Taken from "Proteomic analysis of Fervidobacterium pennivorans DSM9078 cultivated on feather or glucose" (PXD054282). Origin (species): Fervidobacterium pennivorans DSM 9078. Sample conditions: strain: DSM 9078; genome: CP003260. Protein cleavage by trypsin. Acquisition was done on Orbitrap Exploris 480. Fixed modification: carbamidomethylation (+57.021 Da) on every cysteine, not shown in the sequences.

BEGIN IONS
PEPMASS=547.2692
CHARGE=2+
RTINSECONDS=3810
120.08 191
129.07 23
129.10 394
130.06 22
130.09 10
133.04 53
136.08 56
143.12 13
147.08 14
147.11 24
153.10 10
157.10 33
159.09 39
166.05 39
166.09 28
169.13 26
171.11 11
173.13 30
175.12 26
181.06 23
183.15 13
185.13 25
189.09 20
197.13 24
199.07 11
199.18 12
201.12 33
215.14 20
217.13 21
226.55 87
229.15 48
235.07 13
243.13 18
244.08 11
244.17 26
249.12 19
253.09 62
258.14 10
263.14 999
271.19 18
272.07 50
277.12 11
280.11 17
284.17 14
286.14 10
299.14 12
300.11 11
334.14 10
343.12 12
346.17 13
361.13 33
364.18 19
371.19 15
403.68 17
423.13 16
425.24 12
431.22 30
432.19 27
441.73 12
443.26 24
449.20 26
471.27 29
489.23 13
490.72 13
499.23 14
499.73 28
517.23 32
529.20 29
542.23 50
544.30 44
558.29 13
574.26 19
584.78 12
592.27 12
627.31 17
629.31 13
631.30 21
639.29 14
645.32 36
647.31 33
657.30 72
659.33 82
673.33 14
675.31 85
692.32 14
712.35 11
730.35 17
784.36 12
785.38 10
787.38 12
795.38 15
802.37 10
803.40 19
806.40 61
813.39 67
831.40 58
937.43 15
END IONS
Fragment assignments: 120.08 (imm(F)), 129.10 (a2), 157.10 (b2), 159.09 (imm(W)), 166.09 (y1), 263.14 (y2), 361.13 (int. SDGT), 364.18 (y3), 471.27 (b4), 673.33 (b6), 712.35 (b7-H2O), 730.35 (b7), 803.40 (a8), 813.39 (b8-H2O), 831.40 (b8), 937.43 (y8)
Plausible peptides:
1. GVKWSDGTPF | almost certain
Mods: none | Chemical formula: C51H72N12O15 | Calculated mass: 1092.5240 Da | Precursor error: -0.1 ppm | Intensity explained: 50% | Precursor neutral mass: 1092.524 Da | Order not fixed by the main ion series: G1-V2, K3-W4, S5-D6